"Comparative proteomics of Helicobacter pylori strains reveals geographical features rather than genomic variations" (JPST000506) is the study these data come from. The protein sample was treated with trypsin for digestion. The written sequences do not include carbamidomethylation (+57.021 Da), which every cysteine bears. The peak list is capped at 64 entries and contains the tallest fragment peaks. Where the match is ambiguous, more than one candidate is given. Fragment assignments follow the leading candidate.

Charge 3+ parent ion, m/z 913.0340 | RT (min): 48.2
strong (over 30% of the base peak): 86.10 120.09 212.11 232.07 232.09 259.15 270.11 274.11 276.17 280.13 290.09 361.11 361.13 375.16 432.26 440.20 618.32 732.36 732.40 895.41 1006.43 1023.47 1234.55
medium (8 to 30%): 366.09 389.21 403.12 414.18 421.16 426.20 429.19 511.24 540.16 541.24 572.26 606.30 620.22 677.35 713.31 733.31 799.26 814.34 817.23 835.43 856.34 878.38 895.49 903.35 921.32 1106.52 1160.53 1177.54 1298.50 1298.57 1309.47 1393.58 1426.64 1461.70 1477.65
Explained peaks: {"232.07": "b2", "259.15": "y2-NH3", "276.17": "y2", "361.13": "b3", "432.26": "y4", "618.32": "y6", "620.22": "b5", "732.36": "y7", "878.38": "y8-NH3", "895.41": "y8", "1006.43": "y9-NH3", "1023.47": "y9", "1106.52": "y10-CH4SO", "1177.54": "y11-CH4SO", "1298.57": "y12", "1309.47": "b12-NH3", "1461.70": "y14-CH4SO"}
Plausible peptides:
1) ACEMQNGGGCFNLGAM[Oxidation]QYNGEGVTR (prob. 0.85)
2) none of these (prob. 0.15)
Modified residues: oxidation on M16; Calculated mass: 2736.1149 Da; Backbone bonds with an ion: 10 of 24; Order not shown by the fragments: A1-C2, M4-Q5, N6-L13, G14-M16, G20-E21, G22-V23, T24-R25